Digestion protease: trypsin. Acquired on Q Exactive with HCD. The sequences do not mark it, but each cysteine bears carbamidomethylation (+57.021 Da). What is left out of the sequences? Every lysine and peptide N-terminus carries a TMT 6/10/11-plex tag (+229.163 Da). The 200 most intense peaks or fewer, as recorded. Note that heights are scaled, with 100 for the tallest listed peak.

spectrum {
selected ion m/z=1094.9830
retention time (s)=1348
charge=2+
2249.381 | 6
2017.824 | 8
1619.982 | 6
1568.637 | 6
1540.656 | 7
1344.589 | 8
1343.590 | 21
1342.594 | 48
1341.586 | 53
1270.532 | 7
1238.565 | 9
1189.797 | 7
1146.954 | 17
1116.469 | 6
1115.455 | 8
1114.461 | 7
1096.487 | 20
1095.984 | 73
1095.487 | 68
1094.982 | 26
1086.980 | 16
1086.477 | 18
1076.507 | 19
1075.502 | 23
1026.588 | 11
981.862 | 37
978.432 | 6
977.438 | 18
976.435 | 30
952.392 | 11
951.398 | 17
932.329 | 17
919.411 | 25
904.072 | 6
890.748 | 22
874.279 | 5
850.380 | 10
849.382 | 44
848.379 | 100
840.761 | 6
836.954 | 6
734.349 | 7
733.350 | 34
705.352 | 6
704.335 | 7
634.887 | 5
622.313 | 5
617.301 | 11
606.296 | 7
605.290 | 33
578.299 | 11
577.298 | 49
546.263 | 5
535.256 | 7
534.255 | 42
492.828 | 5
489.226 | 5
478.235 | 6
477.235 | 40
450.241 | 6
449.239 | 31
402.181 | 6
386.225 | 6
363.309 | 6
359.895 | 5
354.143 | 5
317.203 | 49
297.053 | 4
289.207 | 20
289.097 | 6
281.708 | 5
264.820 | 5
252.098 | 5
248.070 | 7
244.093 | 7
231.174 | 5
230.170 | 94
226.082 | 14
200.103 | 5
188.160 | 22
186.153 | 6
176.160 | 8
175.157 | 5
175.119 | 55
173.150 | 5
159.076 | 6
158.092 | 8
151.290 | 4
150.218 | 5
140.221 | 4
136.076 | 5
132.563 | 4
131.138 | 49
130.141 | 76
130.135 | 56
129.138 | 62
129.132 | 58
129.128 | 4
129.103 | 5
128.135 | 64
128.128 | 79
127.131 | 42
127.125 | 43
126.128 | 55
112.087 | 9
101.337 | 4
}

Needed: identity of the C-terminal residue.
Arginine [R].

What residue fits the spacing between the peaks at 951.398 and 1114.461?
The spacing comes out at 163.063. That corresponds to tyrosine (Y), residue mass 163.063.

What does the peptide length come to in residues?
Length: 18 residues.

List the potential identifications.
1. SCGAQDAGVYSCSAQNER, secure

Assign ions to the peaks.
112.09 immonium R-NH3, 126.13 reporter, 127.13 reporter, 127.13 reporter, 128.13 reporter, 128.14 reporter, 129.13 reporter, 129.13 reporter, 129.14 reporter, 130.14 reporter, 130.14 reporter, 131.14 reporter, 136.08 immonium Y, 158.09 y1-NH3, 159.08 internal SA, 175.12 y1, 200.10 internal AQ, 230.17 intact tag, 231.17 intact tag iso1, 244.09 internal QD, 248.07 internal SC, 289.10 internal CGA, 289.21 a1, 317.20 b1, 449.24 a2, 450.24 a2 iso1, 477.24 b2, 478.24 b2 iso1, 534.26 b3, 535.26 b3 iso1, 546.26 y4, 577.30 a4, 578.30 a4 iso1, 605.29 b4, 606.30 b4 iso1, 617.30 y5, 704.34 y6, 705.35 a5, 733.35 b5, 734.35 b5 iso1, 848.38 b6, 849.38 b6 iso1, 850.38 b6 iso2, 919.41 b7, 951.40 y8, 976.44 b8, 977.44 b8 iso1, 1075.50 b9, 1076.51 b9 iso1, 1086.48 precursor-NH3(2+), 1086.98 precursor-NH3(2+) iso1, 1094.98 precursor(2+), 1114.46 y9, 1115.46 y9 iso1, 1238.57 b10, 1341.59 y12, 1342.59 y12 iso1, 1343.59 y12 iso2, 1344.59 y12 iso3

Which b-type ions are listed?
b1, b2, b3, b4, b5, b6, b7, b8, b9 and b10.

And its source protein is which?
Striated muscle-specific serine/threonine-protein kinase (Speg, Q62407), residues 99 to 116.